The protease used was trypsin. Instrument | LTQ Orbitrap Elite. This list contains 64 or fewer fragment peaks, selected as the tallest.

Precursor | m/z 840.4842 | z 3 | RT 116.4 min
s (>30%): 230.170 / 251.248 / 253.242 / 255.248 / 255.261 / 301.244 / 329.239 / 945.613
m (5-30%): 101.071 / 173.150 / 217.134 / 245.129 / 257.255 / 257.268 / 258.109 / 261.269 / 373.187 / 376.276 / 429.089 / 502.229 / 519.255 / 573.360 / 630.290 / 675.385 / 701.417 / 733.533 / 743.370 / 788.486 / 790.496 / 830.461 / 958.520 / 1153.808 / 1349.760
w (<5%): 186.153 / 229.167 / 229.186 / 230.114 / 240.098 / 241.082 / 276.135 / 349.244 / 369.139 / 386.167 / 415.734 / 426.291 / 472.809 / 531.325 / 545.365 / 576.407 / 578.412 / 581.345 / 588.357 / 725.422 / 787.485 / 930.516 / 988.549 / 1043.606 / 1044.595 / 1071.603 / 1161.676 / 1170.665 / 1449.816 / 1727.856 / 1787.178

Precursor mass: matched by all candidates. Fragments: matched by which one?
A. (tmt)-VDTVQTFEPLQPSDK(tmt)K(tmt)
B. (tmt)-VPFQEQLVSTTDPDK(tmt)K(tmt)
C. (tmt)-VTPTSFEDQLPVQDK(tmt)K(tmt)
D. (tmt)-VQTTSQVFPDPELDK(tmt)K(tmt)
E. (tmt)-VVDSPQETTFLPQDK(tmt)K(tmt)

B, peptide (tmt)-VPFQEQLVSTTDPDK(tmt)K(tmt).

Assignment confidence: 99%
Fragment matches:
945.613 y4
230.170 whole tag
301.244 a1
329.239 b1
733.533 y2
373.187 int PFQ
573.360 b3
830.461 b5
958.520 b6
701.417 b4
502.229 int PFQE
630.290 int PFQEQ
1349.760 y8
101.071 immonium Q
376.276 y1
743.370 int PFQEQL
675.385 y8^2+
426.291 b2
1071.603 b7
386.167 int QEQ
1161.676 y6
1170.665 b8
1043.606 y5-NH3
545.365 a3
581.345 y6^2+